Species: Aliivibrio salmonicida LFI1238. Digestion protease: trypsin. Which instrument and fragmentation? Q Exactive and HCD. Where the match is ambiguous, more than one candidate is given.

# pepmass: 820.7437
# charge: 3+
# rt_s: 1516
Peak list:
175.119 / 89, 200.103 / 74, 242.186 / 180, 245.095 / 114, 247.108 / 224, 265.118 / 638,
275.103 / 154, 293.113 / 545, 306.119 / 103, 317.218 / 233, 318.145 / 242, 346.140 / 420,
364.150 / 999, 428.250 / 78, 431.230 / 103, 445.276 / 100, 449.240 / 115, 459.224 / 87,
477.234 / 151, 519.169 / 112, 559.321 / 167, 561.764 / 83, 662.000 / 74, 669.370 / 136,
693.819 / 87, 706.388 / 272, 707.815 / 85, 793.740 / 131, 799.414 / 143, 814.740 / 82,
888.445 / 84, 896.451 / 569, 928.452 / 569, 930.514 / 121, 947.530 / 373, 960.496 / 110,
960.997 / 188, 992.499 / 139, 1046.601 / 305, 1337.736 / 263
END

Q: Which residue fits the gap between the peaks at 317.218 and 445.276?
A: Spacing 128.058 -> glutamine (Q), residue mass 128.059.

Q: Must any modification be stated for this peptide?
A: Yes. On the peptide: oxidation on M7 and carbamidomethylation on C9.

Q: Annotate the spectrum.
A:
y3+: 317.22
y4+: 445.28
y5+: 559.32
y6+: 706.39
y8+: 947.53
y9+: 1046.60
y12+: 1337.74
y12++: 669.37
y16++: 928.45
y17++: 992.50
b2+: 293.11
b3+: 364.15
b4+: 477.23
b12++: 707.82
y2-H2O+: 242.19
y4-NH3+: 428.25
y16-CH4SO++: 896.45
y17-CH4SO++: 960.50
b2-H2O+: 275.10
b3-H2O+: 346.14
b4-H2O+: 459.22
a2+: 265.12
a4+: 449.24
precursor-CH4SO+++: 799.41
precursor-H2O+++: 814.74
internal-PM[+15.9949]: 245.10
internal-PM[+15.9949]NC[+57.0215]: 519.17
y17-CH4SO++ iso1: 961.00

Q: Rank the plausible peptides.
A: EYAIKPM[+15.9949]NC[+57.0215]PGHVQIFNQGLK
Estimated probability: 0.99

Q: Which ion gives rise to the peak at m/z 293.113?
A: m/z 293.113 is labelled b2+, which refers to the first 2 residues (EY), charge 1+.